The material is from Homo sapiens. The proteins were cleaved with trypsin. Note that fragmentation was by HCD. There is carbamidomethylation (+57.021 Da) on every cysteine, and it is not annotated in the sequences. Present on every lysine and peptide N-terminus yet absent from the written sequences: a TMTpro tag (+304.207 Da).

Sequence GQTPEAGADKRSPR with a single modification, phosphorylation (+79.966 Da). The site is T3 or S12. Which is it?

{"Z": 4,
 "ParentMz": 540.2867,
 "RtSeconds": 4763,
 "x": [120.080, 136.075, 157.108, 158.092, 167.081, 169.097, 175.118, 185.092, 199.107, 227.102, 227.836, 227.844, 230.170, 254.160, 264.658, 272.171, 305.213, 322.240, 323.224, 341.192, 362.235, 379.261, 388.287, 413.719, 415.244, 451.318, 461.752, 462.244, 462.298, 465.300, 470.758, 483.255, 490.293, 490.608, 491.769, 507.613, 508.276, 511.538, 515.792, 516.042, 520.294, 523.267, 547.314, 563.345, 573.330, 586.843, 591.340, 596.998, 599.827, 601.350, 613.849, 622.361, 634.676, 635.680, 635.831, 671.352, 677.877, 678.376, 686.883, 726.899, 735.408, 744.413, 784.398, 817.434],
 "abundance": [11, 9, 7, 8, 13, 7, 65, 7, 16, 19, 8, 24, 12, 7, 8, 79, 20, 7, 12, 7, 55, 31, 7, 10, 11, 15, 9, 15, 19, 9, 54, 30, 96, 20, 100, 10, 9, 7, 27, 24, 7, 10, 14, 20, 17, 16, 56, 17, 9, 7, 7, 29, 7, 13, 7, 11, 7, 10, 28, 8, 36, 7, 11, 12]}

ion(s): b3 at 591.340, y11^2 at 784.398 and b5 at 817.434 | fits: S12 | does not fit: T3. Answer: S12 (GQTPEAGADKRS(ph)PR).

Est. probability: 99%
Fragment assignments: y1 = 175.118, y2 = 272.171, y8^2 = 635.831, y9^2 = 671.352, y11^2 = 784.398, y11^3 = 523.267, b1 = 362.235, b2 = 490.293, b3 = 591.340, b5 = 817.434, y1-H2O = 157.108, y1-NH3 = 158.092, y2-H2O = 254.160, y3-H3PO4 = 341.192, y5-H3PO4^2 = 465.300, y8-H3PO4^2 = 586.843, y9-H3PO4^2 = 622.361, y10-H3PO4^2 = 686.883, y11-H3PO4^2 = 735.408, b3-H2O = 573.330, a2 = 462.298, a3 = 563.345, precursor-H3PO4^4 = 515.792, int. TP = 199.107, int. PE = 227.102, intact tag = 305.213, precursor-H3PO4^4+i = 516.042